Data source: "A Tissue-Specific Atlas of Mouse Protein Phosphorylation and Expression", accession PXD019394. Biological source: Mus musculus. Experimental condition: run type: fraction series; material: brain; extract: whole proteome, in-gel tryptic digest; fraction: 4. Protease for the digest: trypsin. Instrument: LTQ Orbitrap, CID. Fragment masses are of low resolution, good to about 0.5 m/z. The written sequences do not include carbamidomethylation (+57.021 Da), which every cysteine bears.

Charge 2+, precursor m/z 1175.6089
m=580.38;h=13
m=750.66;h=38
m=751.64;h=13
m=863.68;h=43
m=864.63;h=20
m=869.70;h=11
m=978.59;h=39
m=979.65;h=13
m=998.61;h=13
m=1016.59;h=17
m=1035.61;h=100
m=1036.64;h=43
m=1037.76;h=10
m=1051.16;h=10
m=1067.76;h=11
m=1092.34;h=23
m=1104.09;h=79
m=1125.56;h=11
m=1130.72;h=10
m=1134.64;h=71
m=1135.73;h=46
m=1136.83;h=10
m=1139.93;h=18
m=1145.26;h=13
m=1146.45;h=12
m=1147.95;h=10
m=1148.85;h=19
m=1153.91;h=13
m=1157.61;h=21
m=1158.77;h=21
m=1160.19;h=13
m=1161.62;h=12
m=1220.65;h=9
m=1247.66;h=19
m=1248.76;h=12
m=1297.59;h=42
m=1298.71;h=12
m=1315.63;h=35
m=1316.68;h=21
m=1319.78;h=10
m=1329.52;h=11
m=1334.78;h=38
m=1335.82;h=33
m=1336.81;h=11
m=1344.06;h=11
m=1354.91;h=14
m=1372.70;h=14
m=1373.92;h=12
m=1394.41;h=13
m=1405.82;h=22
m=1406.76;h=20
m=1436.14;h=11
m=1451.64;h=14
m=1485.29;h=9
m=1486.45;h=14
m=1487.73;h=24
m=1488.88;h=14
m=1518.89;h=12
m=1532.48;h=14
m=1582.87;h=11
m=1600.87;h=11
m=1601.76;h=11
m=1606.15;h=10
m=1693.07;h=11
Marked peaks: 580.38: y6, 750.66: y8, 863.68: y9, 978.59: y10, 1035.61: y11, 1134.64: y12, 1247.66: y13, 1334.78: y14, 1405.82: y15, 1518.89: y16, 1693.07: y18, 1016.59: b11, 1315.63: b14, 1372.70: b15, 1487.73: b16, 1600.87: b17, 998.61: b11-H2O, 1582.87: b17-H2O, 751.64: y8 M+1, 864.63: y9 M+1, 979.65: y10 M+1, 1036.64: y11 M+1, 1135.73: y12 M+1, 1248.76: y13 M+1, 1316.68: b14 M+1, 1335.82: y14 M+1, 1406.76: y15 M+1, 1488.88: b16 M+1, 1601.76: b17 M+1
Leading candidate: GLGSDLDSSLASLVGN[+0.9840]LGISGTTSK
How sure: 0.98
Not ruled out: none close
Theoretical neutral mass: 2349.1911 Da; Intensity explained: 59%; Bond coverage: 11 of 24; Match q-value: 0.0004; Taxon: Mus musculus; Order not shown by the fragments: G1-D7, G18-I19, S20-K25